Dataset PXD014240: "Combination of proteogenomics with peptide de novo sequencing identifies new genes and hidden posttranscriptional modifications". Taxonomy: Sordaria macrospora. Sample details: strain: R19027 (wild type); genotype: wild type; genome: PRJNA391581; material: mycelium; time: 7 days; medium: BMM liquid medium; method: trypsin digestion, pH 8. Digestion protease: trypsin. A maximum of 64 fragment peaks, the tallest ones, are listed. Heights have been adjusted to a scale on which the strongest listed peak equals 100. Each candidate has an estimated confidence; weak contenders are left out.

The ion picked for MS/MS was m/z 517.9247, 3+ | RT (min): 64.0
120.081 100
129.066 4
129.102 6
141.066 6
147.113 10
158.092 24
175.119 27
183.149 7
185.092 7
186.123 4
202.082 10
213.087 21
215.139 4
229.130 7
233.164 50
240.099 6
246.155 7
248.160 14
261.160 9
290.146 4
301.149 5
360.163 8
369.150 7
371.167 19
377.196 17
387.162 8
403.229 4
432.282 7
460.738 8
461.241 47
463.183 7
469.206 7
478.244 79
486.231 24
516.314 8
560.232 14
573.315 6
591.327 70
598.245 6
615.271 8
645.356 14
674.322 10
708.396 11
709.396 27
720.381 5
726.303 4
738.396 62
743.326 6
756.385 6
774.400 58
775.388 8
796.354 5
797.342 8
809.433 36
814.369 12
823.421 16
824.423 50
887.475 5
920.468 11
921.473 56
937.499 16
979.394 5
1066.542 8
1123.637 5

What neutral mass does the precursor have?
1550.752 Da, found by subtracting 1.00728 from the m/z and multiplying the difference by 3.

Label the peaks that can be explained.
y1 = 175.119; y2 = 246.155; y3 = 377.196; y4 = 478.244; y5 = 591.327; y6 = 738.396; y7 = 809.433; y8 = 937.499; y9 = 1066.542; b4 = 387.162; b5 = 486.231; b6 = 615.271; b7 = 743.326; b8 = 814.369; y2-NH3 = 229.130; y5-H2O = 573.315; y6-H2O = 720.381; y8-NH3 = 920.468; y8-NH3^2+ = 460.738; b4-H2O = 369.150; b5-NH3 = 469.206; b6-NH3 = 598.245; b7-NH3 = 726.303; b8-H2O = 796.354; b8-NH3 = 797.342; a2 = 158.092; internal SN = 202.082; internal LT = 215.139; internal FL-CO = 233.164; internal FL = 261.160; internal SNV = 301.149; immonium F = 120.081

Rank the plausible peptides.
NASNVEQAFLTMAR
Confidence: confident, 99%

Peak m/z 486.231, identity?
The signal at m/z 486.231 corresponds to b5, namely the first 5 residues (NASNV), charge 1+.

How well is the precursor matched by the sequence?
Compared with the calculated m/z (517.9243), the error amounts to +0.7 ppm.